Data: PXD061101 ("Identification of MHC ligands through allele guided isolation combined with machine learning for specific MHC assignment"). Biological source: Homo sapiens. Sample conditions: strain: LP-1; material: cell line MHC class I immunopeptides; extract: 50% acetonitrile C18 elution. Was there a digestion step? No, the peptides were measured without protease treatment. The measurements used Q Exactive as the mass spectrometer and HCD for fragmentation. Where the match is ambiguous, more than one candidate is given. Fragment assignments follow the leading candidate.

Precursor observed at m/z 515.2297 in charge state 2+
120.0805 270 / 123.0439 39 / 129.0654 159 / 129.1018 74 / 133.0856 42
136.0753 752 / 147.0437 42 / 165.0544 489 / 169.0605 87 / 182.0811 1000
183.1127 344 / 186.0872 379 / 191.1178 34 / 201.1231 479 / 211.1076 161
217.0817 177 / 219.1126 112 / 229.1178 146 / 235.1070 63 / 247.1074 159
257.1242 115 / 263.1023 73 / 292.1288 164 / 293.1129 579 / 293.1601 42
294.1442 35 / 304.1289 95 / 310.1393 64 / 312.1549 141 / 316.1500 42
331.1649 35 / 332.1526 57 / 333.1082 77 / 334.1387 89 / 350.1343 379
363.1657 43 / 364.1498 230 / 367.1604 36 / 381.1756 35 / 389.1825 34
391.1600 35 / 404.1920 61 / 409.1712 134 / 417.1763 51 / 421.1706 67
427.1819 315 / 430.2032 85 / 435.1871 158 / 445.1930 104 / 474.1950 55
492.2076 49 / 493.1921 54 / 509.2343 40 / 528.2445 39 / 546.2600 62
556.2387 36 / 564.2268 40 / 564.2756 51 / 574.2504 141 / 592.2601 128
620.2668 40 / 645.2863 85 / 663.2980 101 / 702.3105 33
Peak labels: imm(F) = 120.0805, internal AG = 129.0654, imm(Y) = 136.0753, y1 = 182.0811, internal GQ = 186.0872, internal FA-CO = 191.1178, a2 = 201.1231, b2-H2O = 211.1076, internal TD = 217.0817, internal FA = 219.1126, b2 = 229.1178, internal DF-CO = 235.1070, internal AGQ = 257.1242, internal DF = 263.1023, y2-H2O = 292.1288, y2-NH3 = 293.1129, y2 = 310.1393, b3-H2O = 312.1549, internal VTD = 316.1500, internal DFA = 334.1387, y3-NH3 = 350.1343, internal TDF = 364.1498, y3 = 367.1604, internal DFAG = 391.1600, internal FAGQ = 404.1920, y4-NH3 = 421.1706, b4-H2O = 427.1819, internal TDFA = 435.1871, b4 = 445.1930, b5-H2O = 574.2504, b5 = 592.2601, b6-H2O = 645.2863, b6 = 663.2980, b7-H2O = 702.3105
Putative peptide: EVTDFAGQY (prob. 99%)
Molecular formula: C46H64N10O17; Calculated monoisotopic mass: 1028.4451 Da; Precursor error: -0.2 ppm; Share of listed intensity explained: 74%; Source protein: Isoleucine--tRNA ligase, cytoplasmic (IARS1, P41252); Taxon: Homo sapiens; Order not fixed by the main ion series: E1-V2, T3-D4